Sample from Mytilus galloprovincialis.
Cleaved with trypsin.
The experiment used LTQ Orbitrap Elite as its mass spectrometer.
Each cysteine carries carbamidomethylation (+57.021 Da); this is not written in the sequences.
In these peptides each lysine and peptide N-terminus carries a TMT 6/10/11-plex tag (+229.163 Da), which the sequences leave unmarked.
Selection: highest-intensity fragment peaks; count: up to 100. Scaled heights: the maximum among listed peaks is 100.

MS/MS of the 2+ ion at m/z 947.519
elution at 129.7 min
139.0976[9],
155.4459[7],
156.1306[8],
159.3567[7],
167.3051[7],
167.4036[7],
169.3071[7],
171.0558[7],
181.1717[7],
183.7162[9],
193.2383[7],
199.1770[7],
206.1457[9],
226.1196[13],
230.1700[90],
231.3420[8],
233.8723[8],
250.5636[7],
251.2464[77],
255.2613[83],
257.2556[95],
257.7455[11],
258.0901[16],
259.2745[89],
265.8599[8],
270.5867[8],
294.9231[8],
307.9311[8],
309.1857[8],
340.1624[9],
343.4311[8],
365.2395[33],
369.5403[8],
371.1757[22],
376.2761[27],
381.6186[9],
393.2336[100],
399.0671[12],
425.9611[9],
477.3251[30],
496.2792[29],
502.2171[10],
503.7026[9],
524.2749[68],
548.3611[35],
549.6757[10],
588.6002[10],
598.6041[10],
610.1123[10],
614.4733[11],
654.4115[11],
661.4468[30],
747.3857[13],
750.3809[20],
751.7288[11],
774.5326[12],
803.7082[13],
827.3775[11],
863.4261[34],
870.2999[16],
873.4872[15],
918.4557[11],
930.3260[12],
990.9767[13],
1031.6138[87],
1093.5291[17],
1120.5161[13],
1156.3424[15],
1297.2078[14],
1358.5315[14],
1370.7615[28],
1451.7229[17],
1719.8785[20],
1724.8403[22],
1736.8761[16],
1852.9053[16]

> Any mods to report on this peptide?
None to report.

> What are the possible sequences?
YMPQNPCIIATK
Posterior probability: 0.99

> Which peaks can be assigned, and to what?
intact tag at 230.17; int. PQN at 340.16; a1 at 365.24; int. PCI at 371.18; y1 at 376.28; b1 at 393.23; y2 at 477.33; a2 at 496.28; b2 at 524.27; y3 at 548.36; y4 at 661.45; y5 at 774.53; b5 at 863.43; y7 at 1031.61; b7 at 1120.52; y10 at 1370.76

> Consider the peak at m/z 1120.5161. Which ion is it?
That's b7 at m/z 1120.5161, in other words the first 7 residues (YMPQNPC), charge 1+.